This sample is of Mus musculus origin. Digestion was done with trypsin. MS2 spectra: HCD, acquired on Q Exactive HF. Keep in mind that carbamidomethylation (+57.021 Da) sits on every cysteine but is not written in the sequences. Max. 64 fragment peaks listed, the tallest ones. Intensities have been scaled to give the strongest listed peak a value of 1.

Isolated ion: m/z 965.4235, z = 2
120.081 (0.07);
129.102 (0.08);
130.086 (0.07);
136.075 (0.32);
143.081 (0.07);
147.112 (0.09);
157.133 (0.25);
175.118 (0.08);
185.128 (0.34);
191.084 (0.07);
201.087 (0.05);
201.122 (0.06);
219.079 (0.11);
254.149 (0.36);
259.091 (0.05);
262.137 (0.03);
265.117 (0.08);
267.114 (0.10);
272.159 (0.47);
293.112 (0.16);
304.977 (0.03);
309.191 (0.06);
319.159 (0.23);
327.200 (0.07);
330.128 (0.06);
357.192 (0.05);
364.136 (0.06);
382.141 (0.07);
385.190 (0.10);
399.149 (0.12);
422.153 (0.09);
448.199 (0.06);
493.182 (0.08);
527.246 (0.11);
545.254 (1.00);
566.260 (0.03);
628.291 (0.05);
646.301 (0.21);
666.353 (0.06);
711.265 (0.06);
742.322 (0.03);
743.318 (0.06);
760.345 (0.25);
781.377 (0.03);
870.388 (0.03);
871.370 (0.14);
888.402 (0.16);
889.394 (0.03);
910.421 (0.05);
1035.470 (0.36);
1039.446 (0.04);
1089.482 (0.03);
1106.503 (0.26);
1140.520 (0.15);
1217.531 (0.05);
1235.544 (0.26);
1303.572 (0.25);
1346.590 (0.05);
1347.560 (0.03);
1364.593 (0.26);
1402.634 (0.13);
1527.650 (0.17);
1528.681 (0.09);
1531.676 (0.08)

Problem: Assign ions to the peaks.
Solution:
147.112,y1 +K
262.137,y2 +D
319.159,y3 +G
448.199,y4 +E
545.254,y5 +P
646.301,y6 +T
760.345,y7 +N
888.402,y8 +Q
1035.470,y9 +F
1106.503,y10 +A
1235.544,y11 +E
1364.593,y12 +E
1527.650,y13 +Y
185.128,b2 +AL
272.159,b3 +S
566.260,b5 +MY
129.102,y1-H2O
130.086,y1-NH3
527.246,y5-H2O
628.291,y6-H2O
743.318,y7-NH3
870.388,y8-H2O
871.370,y8-NH3
1089.482,y10-NH3
1217.531,y11-H2O
1346.590,y12-H2O
1347.560,y12-NH3
254.149,b3-H2O
385.190,b4-H2O
157.133,a2
191.084,internal SM-CO
201.087,internal EA
201.122,internal LS
219.079,internal SM
259.091,internal EE
265.117,internal YE-CO
293.112,internal YE
330.128,internal EEA
382.141,internal SMY
399.149,internal PEGD
422.153,internal YEE
120.081,imm. F
136.075,imm. Y

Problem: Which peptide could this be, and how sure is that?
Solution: ALSMYEEAFQNTPEGDK - 99%

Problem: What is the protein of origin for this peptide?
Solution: Nuclear pore complex protein Nup98-Nup96 (Nup98, Q6PFD9), residues 1444 to 1460.

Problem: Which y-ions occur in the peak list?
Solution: y1, y2, y3, y4, y5, y6, y7, y8, y9, y10, y11, y12 and y13.